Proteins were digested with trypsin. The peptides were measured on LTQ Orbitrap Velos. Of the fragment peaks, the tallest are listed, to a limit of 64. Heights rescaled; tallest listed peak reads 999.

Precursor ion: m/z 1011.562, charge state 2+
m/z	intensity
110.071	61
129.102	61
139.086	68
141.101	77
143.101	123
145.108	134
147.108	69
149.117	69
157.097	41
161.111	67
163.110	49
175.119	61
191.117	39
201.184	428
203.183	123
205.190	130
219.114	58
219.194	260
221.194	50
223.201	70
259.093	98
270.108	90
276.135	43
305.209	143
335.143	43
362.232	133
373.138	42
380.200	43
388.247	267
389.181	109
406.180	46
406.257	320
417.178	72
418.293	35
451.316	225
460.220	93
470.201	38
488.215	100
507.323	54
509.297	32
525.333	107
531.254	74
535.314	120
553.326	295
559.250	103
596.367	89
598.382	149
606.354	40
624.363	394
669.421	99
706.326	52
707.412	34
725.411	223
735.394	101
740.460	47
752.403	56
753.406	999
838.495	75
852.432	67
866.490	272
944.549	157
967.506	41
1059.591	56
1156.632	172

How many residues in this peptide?
Peptide length = 13 residues.

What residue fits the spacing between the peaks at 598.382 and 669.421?
The two peaks differ by 71.039; this matches alanine (A), residue mass 71.037.

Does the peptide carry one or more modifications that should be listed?
Yes. What should be reported: an iTRAQ 8-plex tag on the N-terminus, deamidation on N7 and an iTRAQ 8-plex tag on K13.

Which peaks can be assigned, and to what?
internal-FA-CO (191.117), internal-FA (219.114), internal-PN(+0.98)G (270.108), internal-GFA (276.135), whole tag (305.209), b1 (406.257), internal-PN(+0.98)GF (417.178), y1 (451.316), internal-PN(+0.98)GFA (488.215), a2 (525.333), b2-H2O (535.314), b2 (553.326), internal-PN(+0.98)GFAA (559.250), a3 (596.367), y2 (598.382), b3-H2O (606.354), b3 (624.363), y3 (669.421), a4 (725.411), y11 2+ (735.394), y4 (740.460), b4 (753.406), a5 (838.495), b5 (866.490), y6 (944.549), y8 (1156.632)

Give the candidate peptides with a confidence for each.
(+304.21)-TFAEIPN(+0.98)GFAAFK(+304.21)
Match probability: 99%

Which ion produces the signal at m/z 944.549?
At m/z 944.549: y6, corresponding to the last 6 residues (GFAAFK), charge 1+.

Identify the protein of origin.
Protein fucoxanthin chlorophyll a/c protein (PTTT1_LOCUS28968, A0A8J9X526), residues 100 to 112 (not unique: other genes encoding it, 1).